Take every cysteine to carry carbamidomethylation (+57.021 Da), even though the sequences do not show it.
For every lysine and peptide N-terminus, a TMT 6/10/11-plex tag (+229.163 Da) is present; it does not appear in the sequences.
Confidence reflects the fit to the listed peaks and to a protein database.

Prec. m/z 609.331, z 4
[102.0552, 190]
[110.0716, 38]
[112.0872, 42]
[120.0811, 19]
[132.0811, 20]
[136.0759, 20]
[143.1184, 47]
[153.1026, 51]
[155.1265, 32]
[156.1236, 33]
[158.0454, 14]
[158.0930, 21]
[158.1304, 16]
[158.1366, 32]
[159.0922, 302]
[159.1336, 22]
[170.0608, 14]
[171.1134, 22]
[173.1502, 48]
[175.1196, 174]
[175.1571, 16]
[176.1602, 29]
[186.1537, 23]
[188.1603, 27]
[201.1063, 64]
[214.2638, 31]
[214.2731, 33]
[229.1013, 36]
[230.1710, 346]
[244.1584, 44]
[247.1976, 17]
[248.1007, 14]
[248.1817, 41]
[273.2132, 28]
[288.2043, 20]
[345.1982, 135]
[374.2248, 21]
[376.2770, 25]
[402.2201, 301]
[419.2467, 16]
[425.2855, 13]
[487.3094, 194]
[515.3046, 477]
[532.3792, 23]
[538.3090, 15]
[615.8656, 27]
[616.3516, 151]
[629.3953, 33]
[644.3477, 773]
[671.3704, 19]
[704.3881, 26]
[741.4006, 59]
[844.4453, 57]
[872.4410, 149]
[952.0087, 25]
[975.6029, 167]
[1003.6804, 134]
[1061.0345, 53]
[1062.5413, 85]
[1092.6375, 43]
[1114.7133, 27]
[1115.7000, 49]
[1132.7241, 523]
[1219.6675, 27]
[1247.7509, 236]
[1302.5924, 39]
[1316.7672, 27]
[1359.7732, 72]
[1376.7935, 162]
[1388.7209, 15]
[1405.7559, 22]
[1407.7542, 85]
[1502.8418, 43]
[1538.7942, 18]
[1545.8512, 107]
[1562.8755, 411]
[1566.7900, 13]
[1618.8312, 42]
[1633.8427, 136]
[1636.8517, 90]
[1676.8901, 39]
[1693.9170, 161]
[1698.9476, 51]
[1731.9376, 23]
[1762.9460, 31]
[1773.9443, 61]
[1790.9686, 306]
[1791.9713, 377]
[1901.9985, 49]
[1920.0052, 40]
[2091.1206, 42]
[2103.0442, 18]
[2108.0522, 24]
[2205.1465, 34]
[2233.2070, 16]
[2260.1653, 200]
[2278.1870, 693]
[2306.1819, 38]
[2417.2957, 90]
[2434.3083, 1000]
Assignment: DGIEPMWEDEKNKR
Estimated confidence: 99%
Modifications: only the fixed ones; Chemical formula: C98[13C]12H175N24[15N]3O32S; Protein: Eukaryotic translation initiation factor 4E (EIF4E, P06730); Precursor neutral mass: 2433.295 Da
Assigned peaks: 2434.3083 = precursor; 644.3477 = b4; 1132.7241 = y5; 515.3046 = b3; 1562.8755 = y8; 1791.9713 = y10 iso1; 230.1710 = cleaved tag; 1790.9686 = y10; 159.0922 = imm W; 402.2201 = b2; 1247.7509 = y6; 487.3094 = a3; 102.0552 = imm E; 175.1196 = y1; 1376.7935 = y7; 1693.9170 = y9; 616.3516 = a4; 872.4410 = b6; 345.1982 = b1; 1003.6804 = y4; 1545.8512 = y8-NH3; 1359.7732 = y7-NH3; 201.1063 = PM-CO internal; 1773.9443 = y10-NH3; 741.4006 = b5; 844.4453 = a6; 1115.7000 = y5-NH3; 1901.9985 = y11-H2O; 143.1184 = GI-CO internal; 112.0872 = imm R-NH3; 1920.0052 = y11; 1302.5924 = b9; 1676.8901 = y9-NH3; 229.1013 = PM internal; 629.3953 = y3-NH3; 615.8656 = y6-NH3++; 1114.7133 = y5-H2O; 532.3792 = y2; 171.1134 = GI internal; 374.2248 = a2; 158.0930 = y1-NH3

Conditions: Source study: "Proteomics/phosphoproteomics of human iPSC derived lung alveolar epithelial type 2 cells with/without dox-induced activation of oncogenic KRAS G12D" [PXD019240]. Biological source: Homo sapiens. The sample: strain: iPSC line with NKX2-1 GFP and SFTPC tdTomato reporters; material: iPSC-derived alveolar epithelial type 2 cells; genotype: doxycycline-inducible KRAS G12D in AAVS1; extract: whole proteome; tmt mix: doxycycline vs vehicle. The peptides result from digestion with trypsin. Instrument = Q Exactive HF-X. Where isotope peaks gave a fragment's charge, it was converted to its singly charged m/z.